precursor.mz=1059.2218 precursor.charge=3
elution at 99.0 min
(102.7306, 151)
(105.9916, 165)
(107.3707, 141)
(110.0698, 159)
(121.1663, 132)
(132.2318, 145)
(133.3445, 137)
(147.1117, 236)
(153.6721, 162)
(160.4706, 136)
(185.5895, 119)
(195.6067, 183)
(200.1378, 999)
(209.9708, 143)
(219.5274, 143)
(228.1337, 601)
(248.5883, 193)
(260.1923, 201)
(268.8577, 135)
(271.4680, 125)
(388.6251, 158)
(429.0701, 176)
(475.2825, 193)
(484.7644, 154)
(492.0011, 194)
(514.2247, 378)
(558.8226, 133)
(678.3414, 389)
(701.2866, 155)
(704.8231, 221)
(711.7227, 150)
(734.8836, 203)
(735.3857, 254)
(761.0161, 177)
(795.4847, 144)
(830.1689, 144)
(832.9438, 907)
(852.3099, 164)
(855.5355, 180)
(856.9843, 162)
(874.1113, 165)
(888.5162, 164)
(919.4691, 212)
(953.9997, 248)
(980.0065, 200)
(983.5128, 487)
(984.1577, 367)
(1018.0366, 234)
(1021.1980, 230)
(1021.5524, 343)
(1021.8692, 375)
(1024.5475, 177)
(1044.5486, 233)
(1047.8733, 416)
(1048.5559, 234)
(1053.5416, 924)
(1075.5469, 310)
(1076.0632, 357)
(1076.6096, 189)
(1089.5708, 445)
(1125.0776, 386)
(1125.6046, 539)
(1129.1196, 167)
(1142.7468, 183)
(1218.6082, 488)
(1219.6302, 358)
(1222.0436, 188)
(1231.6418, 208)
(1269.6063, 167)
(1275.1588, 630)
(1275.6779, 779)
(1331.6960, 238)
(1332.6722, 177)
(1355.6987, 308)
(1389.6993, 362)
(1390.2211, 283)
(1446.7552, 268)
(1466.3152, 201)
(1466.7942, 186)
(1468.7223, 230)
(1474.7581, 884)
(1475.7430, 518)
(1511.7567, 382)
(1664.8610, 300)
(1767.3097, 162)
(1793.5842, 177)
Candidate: NLGNDLSNVVDKLEPVLHEGLETVDNTLK (0.99)
Modified residues: none; Calculated monoisotopic mass: 3174.6408 Da; Precursor error: +0.9 ppm; Intensity explained: 45%; Protein match: BPI fold-containing family A member 2 (BPIFA2, Q96DR5); Residues the ladder does not order: G3-D5, N8-V9, L13-E14, P15-V16, G20-L21, E22-D25, N26-T27
Interpreted peaks: 147.1117 is y1, 260.1923 is y2, 475.2825 is y4, 919.4691 is y8, 1089.5708 is y10, 1218.6082 is y11, 1355.6987 is y12, 678.3414 is y12^2+, 734.8836 is y13^2+, 1664.8610 is y15, 832.9438 is y15^2+, 953.9997 is y17^2+, 1018.0366 is y18^2+, 1075.5469 is y19^2+, 1125.0776 is y20^2+, 1231.6418 is y22^2+, 1275.1588 is y23^2+, 1331.6960 is y24^2+, 1474.7581 is y27^2+, 1021.1980 is y28^3+, 228.1337 is b2, 514.2247 is b5, 1511.7567 is b14, 200.1378 is a2, 1053.5416 is p-NH3^3+, 110.0698 is imm H, 735.3857 is y13^2+ 13C

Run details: The sample is from Homo sapiens. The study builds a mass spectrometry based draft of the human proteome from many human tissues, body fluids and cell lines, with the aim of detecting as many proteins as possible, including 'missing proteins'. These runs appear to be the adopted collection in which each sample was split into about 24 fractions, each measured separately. MS2 fragmentation method: HCD.